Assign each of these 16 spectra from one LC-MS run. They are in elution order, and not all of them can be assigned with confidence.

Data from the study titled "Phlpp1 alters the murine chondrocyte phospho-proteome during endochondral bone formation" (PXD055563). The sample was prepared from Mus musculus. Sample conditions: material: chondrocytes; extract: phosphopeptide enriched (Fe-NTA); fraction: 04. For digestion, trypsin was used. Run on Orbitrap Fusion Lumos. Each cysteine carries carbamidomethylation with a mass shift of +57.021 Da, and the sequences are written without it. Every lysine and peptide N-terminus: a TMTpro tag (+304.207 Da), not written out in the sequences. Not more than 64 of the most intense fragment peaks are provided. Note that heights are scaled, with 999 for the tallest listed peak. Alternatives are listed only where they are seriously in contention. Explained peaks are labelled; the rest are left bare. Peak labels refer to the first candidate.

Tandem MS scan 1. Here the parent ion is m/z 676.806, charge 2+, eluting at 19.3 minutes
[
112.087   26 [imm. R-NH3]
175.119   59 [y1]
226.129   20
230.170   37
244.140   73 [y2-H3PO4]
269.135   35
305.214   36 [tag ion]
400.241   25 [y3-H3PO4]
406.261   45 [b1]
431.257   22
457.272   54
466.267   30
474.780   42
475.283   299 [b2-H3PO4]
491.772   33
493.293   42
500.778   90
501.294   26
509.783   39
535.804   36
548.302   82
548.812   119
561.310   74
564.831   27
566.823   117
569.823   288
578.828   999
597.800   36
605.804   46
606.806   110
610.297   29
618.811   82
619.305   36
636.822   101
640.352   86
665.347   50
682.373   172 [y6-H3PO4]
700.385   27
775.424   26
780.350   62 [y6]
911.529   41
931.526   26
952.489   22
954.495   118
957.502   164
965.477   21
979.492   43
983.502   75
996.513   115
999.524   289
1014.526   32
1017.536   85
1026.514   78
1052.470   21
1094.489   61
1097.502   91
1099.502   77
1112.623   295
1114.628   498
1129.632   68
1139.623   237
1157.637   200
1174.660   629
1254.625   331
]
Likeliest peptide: TS(ph)PGQRS(ph)R
Match probability: 0.90
Runners-up: none in contention
Monoisotopic mass: 1351.5971 Da
Share of listed intensity explained: 11%
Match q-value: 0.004
From protein: Serine/arginine repetitive matrix protein 2 (Srrm2, Q8BTI8)
Species: Mus musculus
Observed mass: 1351.597 Da

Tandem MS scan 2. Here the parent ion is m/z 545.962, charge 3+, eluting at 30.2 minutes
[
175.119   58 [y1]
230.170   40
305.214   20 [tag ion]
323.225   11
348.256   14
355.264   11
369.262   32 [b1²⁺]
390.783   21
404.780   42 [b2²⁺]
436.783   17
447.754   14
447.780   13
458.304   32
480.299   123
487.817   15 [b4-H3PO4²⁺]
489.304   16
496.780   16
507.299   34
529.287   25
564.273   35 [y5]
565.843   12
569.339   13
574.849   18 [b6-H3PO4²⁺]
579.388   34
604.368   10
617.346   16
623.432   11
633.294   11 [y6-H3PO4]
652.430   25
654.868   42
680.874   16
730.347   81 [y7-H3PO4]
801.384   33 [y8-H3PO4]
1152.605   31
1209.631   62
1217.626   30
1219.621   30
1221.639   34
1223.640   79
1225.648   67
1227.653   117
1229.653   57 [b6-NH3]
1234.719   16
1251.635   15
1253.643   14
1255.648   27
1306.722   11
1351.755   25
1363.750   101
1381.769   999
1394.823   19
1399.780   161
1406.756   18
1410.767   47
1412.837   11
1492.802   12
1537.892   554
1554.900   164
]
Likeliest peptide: KAPS(ph)SSSQR
Match probability: 0.90
Runners-up: none in contention
Monoisotopic mass: 1634.8638 Da
Share of listed intensity explained: 11%
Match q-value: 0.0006
From protein: 116 kDa U5 small nuclear ribonucleoprotein component (Eftud2, O08810)
Species: Mus musculus
Observed mass: 1634.864 Da

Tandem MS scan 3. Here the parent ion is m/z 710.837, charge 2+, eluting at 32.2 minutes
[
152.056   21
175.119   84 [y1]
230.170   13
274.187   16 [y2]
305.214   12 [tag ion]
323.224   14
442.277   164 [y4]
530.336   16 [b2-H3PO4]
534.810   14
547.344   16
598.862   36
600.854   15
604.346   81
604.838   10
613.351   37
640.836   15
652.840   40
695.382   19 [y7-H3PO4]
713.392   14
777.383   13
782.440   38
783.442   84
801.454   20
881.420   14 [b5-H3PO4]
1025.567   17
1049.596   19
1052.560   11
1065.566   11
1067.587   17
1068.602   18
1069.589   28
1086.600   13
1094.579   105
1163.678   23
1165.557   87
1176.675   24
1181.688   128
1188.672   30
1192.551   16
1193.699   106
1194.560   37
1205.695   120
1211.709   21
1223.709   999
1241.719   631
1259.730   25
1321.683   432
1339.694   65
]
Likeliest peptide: S(ph)RPSS(ph)PAVR
Match probability: 0.80
Runners-up: S(ph)RPS(ph)SPAVR, 0.10
From protein: Zinc finger Ran-binding domain-containing protein 2 (Zranb2, Q9R020)
Species: Mus musculus
Observed mass: 1419.659 Da

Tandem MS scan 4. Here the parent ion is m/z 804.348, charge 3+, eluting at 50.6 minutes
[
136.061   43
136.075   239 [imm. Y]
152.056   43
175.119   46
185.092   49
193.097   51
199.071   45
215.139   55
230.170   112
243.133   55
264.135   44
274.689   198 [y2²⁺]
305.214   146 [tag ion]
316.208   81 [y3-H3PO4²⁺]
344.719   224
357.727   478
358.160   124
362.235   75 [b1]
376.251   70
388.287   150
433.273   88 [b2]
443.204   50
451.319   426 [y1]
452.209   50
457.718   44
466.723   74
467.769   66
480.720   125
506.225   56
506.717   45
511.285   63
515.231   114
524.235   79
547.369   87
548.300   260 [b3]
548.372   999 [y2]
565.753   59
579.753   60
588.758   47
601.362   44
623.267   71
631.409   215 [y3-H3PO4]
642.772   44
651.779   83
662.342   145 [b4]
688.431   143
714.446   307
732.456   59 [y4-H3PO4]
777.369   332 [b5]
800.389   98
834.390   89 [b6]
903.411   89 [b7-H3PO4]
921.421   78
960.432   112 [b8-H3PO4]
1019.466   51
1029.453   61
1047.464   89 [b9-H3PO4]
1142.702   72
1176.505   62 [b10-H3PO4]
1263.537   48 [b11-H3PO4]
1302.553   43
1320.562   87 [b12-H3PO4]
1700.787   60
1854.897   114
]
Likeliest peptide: GADNDGS(ph)GSESGYTT(ph)PK
Match probability: 0.90
Runners-up: GADNDGSGS(ph)ESGYTT(ph)PK, 0.10
Monoisotopic mass: 2410.0224 Da
Share of listed intensity explained: 50%
From protein: FMR1-interacting protein NUFIP2 (Nufip2, Q5F2E7)
Species: Mus musculus
Observed mass: 2410.022 Da

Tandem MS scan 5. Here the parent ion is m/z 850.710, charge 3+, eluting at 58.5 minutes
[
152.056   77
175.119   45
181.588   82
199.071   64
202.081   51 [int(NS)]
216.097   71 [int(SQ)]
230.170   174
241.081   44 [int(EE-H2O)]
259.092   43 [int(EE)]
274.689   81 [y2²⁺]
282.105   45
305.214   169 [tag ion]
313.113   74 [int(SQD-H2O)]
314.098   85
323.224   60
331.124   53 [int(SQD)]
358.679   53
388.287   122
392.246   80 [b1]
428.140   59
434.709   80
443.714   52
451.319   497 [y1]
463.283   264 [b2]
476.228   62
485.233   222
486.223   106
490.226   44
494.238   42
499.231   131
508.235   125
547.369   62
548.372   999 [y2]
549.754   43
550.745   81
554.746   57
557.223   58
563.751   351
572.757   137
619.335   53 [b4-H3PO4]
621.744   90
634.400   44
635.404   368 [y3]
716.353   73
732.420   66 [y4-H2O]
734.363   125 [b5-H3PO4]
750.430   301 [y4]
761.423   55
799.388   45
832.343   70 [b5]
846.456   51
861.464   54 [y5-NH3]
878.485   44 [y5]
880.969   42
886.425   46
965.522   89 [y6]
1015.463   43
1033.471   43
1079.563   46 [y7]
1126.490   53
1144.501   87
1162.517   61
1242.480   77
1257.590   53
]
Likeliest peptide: SASS(ph)DTS(ph)EELNSQDSPK
Match probability: 0.35
Runners-up: SAS(ph)SDTS(ph)EELNSQDSPK, 0.25; SASS(ph)DT(ph)SEELNSQDSPK, 0.20; SAS(ph)SDT(ph)SEELNSQDSPK, 0.15
From protein: Na(+)/H(+) exchange regulatory cofactor NHE-RF1 (Nherf1, P70441)
Species: Mus musculus
Observed mass: 2549.108 Da

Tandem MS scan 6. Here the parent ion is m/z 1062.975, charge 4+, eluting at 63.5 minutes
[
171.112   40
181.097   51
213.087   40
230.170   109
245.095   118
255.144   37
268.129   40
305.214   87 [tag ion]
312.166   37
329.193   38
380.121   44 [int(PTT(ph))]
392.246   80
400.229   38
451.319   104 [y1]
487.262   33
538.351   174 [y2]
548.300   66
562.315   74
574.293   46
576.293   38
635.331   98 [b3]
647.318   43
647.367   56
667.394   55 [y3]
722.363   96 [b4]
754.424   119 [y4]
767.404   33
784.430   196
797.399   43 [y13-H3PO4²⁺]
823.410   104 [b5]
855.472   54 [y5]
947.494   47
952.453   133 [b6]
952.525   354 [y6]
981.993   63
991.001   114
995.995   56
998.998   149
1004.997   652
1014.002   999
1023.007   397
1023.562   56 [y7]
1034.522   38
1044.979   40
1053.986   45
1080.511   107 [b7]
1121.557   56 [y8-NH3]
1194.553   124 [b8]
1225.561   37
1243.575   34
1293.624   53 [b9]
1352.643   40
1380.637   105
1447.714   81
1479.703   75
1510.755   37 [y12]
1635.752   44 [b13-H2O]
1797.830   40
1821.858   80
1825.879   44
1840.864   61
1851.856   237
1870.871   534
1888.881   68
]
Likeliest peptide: TNDSTEQNVSDGTPM(ox)PDSYPTT(ph)PSSTDAPTSESK
Match probability: 0.50
Runners-up: TNDSTEQNVSDGT(ph)PM(ox)PDSYPTTPSSTDAPTSESK, 0.25; TNDSTEQNVSDGTPM(ox)PDS(ph)YPTTPSSTDAPTSESK, 0.05; anything else, 0.20
Observed mass: 4247.871 Da

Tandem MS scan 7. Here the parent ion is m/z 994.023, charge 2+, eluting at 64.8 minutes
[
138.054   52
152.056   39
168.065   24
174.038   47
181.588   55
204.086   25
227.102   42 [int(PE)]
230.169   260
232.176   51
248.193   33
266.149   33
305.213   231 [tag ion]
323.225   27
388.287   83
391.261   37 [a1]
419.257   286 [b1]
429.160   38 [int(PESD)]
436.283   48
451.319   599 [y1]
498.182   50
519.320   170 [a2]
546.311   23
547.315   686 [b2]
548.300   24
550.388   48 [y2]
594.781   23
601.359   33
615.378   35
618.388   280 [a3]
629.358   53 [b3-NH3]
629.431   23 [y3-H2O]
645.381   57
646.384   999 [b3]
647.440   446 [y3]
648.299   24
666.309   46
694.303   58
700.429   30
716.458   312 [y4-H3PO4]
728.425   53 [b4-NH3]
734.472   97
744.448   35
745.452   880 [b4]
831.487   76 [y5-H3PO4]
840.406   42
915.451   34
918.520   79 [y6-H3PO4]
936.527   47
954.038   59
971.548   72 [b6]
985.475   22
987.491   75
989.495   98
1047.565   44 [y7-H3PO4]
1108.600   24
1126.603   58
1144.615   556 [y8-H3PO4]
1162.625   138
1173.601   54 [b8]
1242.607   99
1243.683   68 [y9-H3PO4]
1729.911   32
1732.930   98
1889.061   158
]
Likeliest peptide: NQVVPESDS(ph)PVK
Match probability: 0.98
Runners-up: none in contention
Monoisotopic mass: 1986.0320 Da
Share of listed intensity explained: 73%
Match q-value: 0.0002
From protein: DNA ligase 1 (Lig1, P37913)
Species: Mus musculus
Observed mass: 1986.031 Da

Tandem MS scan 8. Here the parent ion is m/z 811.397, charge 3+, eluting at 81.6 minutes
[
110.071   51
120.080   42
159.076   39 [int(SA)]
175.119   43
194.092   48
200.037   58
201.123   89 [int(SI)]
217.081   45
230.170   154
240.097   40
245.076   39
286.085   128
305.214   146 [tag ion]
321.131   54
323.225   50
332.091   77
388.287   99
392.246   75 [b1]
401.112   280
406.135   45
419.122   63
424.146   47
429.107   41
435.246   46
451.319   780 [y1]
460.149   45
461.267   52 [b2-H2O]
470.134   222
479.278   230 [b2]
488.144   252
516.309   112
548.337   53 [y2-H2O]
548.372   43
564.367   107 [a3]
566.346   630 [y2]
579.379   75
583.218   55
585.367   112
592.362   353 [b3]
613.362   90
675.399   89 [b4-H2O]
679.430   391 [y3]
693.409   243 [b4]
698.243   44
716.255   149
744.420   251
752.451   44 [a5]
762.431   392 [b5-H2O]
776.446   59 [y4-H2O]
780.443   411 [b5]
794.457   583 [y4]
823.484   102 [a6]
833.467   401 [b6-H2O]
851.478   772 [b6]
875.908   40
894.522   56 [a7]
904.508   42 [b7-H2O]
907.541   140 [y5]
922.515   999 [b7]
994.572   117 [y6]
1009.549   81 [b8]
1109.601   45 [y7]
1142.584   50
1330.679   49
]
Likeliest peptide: SSITSAASS(ph)M(ox)DSLDIDK
Match probability: 0.95
Runners-up: none in contention
Monoisotopic mass: 2431.1686 Da
Share of listed intensity explained: 71%
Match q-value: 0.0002
From protein: Ras association (RalGDS/AF-6) and pleckstrin homology domains 1 (Raph1, F2Z3U3)
Species: Mus musculus
Observed mass: 2431.169 Da

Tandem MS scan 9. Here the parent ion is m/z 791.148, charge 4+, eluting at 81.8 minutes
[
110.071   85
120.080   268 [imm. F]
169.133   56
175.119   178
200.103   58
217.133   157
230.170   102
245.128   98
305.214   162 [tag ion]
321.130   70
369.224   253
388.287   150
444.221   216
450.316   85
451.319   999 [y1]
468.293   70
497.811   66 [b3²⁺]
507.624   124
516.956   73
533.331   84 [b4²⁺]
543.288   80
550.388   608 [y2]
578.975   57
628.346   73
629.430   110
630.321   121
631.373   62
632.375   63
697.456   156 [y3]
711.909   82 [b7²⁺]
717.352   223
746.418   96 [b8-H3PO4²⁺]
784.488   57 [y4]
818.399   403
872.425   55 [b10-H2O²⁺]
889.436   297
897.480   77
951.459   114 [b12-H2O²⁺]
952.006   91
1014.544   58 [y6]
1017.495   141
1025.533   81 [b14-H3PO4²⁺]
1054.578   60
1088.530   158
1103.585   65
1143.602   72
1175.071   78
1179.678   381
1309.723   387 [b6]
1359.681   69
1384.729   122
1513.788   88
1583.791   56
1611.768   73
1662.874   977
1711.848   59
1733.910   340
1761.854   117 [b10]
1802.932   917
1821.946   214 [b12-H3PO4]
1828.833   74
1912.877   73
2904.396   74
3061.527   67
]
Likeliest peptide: KQEADELS(ph)GDASVEDDSFVK
Match probability: 0.95
Runners-up: none in contention
Monoisotopic mass: 3160.5635 Da
Share of listed intensity explained: 33%
From protein: SAFB-like transcription modulator (Sltm, Q8CH25)
Species: Mus musculus
Observed mass: 3160.563 Da

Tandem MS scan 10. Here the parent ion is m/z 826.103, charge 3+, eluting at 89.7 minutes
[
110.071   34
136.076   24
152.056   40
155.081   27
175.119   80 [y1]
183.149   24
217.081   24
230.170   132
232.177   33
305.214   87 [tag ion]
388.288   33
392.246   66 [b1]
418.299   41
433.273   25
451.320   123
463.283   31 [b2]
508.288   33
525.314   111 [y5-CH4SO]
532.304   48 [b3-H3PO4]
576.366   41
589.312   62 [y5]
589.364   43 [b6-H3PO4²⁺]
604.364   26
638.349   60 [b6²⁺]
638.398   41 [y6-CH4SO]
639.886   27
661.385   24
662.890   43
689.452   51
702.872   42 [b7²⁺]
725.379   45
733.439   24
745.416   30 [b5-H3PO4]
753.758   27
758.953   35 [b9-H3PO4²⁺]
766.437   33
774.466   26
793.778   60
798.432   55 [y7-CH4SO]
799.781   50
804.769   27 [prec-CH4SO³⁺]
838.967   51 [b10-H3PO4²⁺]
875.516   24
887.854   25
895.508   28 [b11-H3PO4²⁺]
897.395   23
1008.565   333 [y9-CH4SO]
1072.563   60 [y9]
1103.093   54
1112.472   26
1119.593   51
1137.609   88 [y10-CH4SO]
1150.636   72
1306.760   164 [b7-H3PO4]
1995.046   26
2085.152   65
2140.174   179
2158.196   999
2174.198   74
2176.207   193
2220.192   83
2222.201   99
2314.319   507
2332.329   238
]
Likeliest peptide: SAS(ph)VNKEPICLPGIM(ox)R
Match probability: 0.90
Runners-up: none in contention
Monoisotopic mass: 2475.2876 Da
Share of listed intensity explained: 29%
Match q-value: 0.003
From protein: LIM domain only 7 (Lmo7, A0AAQ4VMW3)
Species: Mus musculus
Observed mass: 2475.287 Da

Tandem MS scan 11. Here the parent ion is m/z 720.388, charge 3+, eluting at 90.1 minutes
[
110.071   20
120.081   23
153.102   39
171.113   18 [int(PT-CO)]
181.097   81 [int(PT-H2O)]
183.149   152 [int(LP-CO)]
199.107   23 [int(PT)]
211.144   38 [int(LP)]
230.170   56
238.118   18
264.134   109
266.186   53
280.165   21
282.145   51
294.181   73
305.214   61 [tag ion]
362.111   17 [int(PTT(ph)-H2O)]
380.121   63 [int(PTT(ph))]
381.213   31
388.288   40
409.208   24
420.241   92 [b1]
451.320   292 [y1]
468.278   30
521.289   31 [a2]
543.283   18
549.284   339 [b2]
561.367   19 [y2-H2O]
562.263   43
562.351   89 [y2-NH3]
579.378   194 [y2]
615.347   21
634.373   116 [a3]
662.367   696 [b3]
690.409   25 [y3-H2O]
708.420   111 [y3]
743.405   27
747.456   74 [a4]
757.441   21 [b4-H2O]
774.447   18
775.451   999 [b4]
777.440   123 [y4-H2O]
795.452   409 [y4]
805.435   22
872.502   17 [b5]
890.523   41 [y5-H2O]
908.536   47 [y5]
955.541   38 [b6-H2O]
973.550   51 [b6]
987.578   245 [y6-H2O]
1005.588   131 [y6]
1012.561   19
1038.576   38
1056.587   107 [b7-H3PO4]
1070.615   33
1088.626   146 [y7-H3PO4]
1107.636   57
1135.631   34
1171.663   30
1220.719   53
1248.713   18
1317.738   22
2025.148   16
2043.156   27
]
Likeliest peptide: DEILPTT(ph)PISEQK
Match probability: 0.95
Runners-up: none in contention
Monoisotopic mass: 2158.1420 Da
Share of listed intensity explained: 82%
From protein: Small ribosomal subunit protein uS3 (Rps3, P62908)
Species: Mus musculus
Observed mass: 2158.142 Da

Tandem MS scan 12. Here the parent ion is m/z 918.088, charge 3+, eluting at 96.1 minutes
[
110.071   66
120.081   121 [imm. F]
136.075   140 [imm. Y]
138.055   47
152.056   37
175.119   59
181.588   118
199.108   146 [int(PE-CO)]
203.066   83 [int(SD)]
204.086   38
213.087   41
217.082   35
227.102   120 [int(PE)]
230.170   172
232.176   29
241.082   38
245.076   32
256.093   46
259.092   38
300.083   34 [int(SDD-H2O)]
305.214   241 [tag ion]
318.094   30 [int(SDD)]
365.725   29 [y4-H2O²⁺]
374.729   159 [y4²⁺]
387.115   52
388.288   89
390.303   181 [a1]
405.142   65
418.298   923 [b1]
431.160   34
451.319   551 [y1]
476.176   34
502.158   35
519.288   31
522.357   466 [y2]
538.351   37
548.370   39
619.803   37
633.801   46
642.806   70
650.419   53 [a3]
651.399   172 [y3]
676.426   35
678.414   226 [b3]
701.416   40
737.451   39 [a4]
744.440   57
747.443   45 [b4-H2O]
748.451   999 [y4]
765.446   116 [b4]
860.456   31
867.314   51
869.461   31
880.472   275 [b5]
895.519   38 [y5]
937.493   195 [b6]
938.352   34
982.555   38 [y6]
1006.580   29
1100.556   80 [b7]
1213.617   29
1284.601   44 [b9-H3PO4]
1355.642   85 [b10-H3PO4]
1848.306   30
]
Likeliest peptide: LPYSDGYS(ph)DASDDSFPEAK
Match probability: 0.98
Runners-up: none in contention
Monoisotopic mass: 2751.2450 Da
Share of listed intensity explained: 76%
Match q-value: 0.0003
From protein: CTP synthase 2 (Ctps2, P70303)
Species: Mus musculus
Observed mass: 2751.242 Da

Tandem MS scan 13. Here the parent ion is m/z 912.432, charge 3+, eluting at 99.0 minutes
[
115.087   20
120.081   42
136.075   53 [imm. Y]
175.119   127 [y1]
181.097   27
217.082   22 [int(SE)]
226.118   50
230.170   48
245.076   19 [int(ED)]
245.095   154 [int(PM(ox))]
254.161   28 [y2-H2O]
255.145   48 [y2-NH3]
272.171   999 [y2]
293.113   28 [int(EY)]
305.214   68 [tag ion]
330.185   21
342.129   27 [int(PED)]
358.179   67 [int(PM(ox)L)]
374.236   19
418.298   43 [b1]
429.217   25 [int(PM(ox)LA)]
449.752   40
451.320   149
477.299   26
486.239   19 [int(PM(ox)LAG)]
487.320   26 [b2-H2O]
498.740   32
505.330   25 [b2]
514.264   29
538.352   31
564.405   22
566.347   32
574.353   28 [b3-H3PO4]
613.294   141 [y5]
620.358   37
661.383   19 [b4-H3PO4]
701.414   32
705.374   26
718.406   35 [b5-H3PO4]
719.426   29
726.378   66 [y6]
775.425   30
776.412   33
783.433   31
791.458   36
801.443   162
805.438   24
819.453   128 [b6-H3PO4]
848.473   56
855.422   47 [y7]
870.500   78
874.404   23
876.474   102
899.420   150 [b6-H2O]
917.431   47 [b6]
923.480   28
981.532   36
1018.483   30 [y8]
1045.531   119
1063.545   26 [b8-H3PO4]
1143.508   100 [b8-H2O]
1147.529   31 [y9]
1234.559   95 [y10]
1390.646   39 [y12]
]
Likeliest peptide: LSS(ph)SGTPM(ox)LAGVSEYELPEDPR
Match probability: 0.60
Runners-up: LSSS(ph)GTPM(ox)LAGVSEYELPEDPR, 0.35
From protein: Fibroblast growth factor receptor 1 (Fgfr1, P16092)
Species: Mus musculus
Observed mass: 2734.274 Da

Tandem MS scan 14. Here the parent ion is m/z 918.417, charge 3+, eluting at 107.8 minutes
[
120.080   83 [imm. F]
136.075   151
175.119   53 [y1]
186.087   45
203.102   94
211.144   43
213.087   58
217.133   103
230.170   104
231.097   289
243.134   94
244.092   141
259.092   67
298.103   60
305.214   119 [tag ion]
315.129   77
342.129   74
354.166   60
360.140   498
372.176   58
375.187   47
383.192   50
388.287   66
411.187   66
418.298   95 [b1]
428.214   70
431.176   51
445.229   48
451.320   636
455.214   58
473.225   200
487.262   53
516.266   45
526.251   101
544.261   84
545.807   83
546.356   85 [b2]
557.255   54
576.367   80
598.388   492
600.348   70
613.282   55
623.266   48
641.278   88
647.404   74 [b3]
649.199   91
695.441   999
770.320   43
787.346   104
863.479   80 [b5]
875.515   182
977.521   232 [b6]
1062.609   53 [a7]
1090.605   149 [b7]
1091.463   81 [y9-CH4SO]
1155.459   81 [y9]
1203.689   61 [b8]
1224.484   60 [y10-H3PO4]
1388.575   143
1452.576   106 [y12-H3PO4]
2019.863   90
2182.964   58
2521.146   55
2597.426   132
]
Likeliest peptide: LQTTDNLLPMS(ph)PEEFDEM(ox)SR
Match probability: 0.90
Runners-up: none in contention
Monoisotopic mass: 2752.2298 Da
Share of listed intensity explained: 18%
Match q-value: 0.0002
From protein: Signal transducer and activator of transcription 1 (Stat1, P42225)
Species: Mus musculus
Observed mass: 2752.229 Da

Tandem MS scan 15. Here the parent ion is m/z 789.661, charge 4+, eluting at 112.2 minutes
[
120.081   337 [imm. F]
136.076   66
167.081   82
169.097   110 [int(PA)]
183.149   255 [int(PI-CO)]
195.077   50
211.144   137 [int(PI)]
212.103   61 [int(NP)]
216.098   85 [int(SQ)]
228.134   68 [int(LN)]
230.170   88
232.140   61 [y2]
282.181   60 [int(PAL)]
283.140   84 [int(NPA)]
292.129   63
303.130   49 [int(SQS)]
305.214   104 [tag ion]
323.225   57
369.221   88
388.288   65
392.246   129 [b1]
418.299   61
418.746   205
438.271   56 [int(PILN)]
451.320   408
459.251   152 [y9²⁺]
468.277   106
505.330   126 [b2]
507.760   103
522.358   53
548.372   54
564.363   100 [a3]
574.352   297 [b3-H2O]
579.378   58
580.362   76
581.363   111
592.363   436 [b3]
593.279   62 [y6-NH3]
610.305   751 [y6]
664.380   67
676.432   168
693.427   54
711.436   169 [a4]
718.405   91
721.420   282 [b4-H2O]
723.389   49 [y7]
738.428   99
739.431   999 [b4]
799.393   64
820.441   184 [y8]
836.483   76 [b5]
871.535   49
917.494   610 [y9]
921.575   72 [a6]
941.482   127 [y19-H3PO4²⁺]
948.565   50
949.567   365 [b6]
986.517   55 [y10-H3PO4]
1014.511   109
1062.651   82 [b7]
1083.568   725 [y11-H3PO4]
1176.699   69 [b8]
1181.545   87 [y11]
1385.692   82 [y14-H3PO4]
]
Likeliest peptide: SLSFPILNPALSQSSQPS(ph)PPLPGSHGR
Match probability: 0.99
Runners-up: none in contention
Monoisotopic mass: 3154.6137 Da
Share of listed intensity explained: 75%
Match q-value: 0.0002
From protein: RING finger protein 214 (Rnf214, Q8BFU3)
Species: Mus musculus
Observed mass: 3154.615 Da

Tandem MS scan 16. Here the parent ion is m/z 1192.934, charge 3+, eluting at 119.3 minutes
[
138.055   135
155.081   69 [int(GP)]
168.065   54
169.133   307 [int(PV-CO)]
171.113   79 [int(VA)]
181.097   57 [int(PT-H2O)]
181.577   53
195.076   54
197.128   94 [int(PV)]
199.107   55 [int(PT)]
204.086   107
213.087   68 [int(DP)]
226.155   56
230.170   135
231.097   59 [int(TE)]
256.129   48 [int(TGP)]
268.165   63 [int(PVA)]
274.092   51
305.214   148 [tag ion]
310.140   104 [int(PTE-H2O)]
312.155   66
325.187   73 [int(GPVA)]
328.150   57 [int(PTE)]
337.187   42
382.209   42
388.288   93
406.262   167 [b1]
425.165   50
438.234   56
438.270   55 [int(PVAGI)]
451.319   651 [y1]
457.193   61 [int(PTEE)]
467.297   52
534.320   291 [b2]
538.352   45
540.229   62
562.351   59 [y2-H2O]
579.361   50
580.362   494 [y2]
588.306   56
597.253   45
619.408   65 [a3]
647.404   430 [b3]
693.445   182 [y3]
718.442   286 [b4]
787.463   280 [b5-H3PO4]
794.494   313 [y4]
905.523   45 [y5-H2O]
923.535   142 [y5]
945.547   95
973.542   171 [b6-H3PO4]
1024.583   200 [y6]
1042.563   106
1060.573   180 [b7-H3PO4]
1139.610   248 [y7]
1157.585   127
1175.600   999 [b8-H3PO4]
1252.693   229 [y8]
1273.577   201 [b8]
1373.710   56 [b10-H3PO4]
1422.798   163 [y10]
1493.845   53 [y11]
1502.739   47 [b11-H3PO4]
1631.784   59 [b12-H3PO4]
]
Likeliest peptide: TQLAS(ph)WSDPTEETGPVAGILDTETLEK
Match probability: 0.75
Runners-up: TQLASWS(ph)DPTEETGPVAGILDTETLEK, 0.20
From protein: Plectin (Plec, Q9QXS1)
Species: Mus musculus
Observed mass: 3575.780 Da